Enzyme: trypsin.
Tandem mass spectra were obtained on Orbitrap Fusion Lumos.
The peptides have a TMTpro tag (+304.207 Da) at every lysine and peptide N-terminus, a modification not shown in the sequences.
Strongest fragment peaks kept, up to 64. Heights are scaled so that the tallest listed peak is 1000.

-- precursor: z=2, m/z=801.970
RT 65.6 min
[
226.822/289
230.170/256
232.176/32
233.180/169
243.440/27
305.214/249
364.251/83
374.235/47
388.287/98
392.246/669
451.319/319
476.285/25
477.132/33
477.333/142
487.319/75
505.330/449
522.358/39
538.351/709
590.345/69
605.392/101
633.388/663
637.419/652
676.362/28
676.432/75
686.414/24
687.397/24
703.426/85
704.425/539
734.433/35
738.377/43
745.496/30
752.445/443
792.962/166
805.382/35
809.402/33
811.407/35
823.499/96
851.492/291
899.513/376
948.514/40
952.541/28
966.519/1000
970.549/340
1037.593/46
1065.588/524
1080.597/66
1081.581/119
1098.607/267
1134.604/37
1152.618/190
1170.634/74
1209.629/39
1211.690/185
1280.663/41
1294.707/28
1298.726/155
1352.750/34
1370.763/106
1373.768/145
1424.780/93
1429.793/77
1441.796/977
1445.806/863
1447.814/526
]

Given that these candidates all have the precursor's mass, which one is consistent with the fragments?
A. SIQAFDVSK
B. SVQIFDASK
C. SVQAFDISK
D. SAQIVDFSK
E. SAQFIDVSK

Option A. Totals of matched b and y ions: 16 for A, 6 for B, 6 for C, 8 for D and 10 for E.

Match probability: 0.99
Fragment annotation: y1 +K (451.319) | y2 +S (538.351) | y3 +V (637.419) | y4 +D (752.445) | y5 +F (899.513) | y6 +A (970.549) | y7 +Q (1098.607) | y8 +I (1211.690) | b1 +S (392.246) | b2 +I (505.330) | b3 +Q (633.388) | b4 +A (704.425) | b5 +F (851.492) | b6 +D (966.519) | b7 +V (1065.588) | b8 +S (1152.618) | y4-H2O (734.433) | y6-H2O (952.541) | y7-H2O (1080.597) | y7-NH3 (1081.581) | b2-H2O (487.319) | b4-H2O (686.414) | b4-NH3 (687.397) | b6-H2O (948.514) | b8-H2O (1134.604) | a1 (364.251) | a2 (477.333) | a3 (605.392) | a4 (676.432) | a5 (823.499) | a7 (1037.593) | precursor-H2O 2+ (792.962) | whole tag (305.214)